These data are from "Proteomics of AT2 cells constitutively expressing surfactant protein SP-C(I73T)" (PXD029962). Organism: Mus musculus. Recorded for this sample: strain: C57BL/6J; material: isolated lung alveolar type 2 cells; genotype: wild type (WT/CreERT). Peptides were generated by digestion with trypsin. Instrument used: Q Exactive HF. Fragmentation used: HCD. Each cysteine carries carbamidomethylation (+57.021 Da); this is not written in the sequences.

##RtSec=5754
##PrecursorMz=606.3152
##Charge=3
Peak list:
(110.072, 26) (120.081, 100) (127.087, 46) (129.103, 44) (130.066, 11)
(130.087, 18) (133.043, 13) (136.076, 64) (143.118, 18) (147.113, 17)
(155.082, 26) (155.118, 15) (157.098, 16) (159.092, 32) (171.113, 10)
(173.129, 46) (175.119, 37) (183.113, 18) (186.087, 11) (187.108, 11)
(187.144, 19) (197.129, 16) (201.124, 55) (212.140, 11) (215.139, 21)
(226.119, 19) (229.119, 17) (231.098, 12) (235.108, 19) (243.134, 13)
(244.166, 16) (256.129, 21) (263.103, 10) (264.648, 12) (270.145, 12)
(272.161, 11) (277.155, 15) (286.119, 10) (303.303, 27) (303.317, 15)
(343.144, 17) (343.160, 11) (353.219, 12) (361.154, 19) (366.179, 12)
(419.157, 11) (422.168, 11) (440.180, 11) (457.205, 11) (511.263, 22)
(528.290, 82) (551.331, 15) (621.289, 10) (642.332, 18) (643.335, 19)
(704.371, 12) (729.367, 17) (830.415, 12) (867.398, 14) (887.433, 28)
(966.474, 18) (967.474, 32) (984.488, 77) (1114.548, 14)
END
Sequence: IDFSSIAVPGTSNPQQR (prob. 0.99)
Modified residues: none
Backbone bonds with an ion: 8 of 16
From protein: Protein DDI1 homolog 2 (Ddi2, A2ADY9)
Protein positions: 94-110
Taxon: Mus musculus
Precursor neutral mass: 1815.924 Da
Fragment assignments: 175.12: y1; 528.29: y4; 264.65: y4^2; 642.33: y5; 729.37: y6; 830.42: y7; 887.43: y8; 984.49: y9; 229.12: b2; 511.26: y4-17; 966.47: y9-18; 201.12: a2; 256.13: int. PGT; 272.16: int. SIA; 343.16: int. PGTS; 457.21: int. PGTSN; 120.08: immonium F